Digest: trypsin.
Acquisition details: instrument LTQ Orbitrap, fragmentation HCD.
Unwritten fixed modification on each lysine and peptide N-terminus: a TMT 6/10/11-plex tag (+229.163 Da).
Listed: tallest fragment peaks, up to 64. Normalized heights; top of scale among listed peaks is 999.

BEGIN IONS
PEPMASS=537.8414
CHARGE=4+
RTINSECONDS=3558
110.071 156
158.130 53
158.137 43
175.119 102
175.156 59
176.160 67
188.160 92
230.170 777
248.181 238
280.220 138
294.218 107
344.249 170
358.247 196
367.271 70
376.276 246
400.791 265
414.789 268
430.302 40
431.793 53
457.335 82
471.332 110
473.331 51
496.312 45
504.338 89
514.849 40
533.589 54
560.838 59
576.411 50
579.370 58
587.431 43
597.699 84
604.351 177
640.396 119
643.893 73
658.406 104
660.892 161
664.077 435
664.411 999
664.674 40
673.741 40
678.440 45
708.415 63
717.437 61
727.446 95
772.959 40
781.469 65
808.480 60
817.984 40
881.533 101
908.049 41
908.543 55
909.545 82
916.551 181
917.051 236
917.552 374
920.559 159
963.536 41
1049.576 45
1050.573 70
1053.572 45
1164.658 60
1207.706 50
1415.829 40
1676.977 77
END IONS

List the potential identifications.
KQLLSEEEKK - secure, 99%

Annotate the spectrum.
tag ion at 230.170, b1++ at 294.218, b2++ at 358.247, y2++ at 367.271, y1+ at 376.276, b3++ at 414.789, y3++ at 431.793, b4++ at 471.332, y4++ at 496.312, b5++ at 514.849, p-NH3++++ at 533.589, y5++ at 560.838, b6++ at 579.370, b1+ at 587.431, y6++ at 604.351, b7++ at 643.893, y7++ at 660.892, b8++ at 708.415, y8++ at 717.437, y9-NH3++ at 772.959, y9++ at 781.469, y6+ at 1207.706, b8+ at 1415.829

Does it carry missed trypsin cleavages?
2 missed, following K1 and K9.

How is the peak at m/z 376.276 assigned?
The ion y1+ accounts for m/z 376.276: the last residue (K), charge 1+.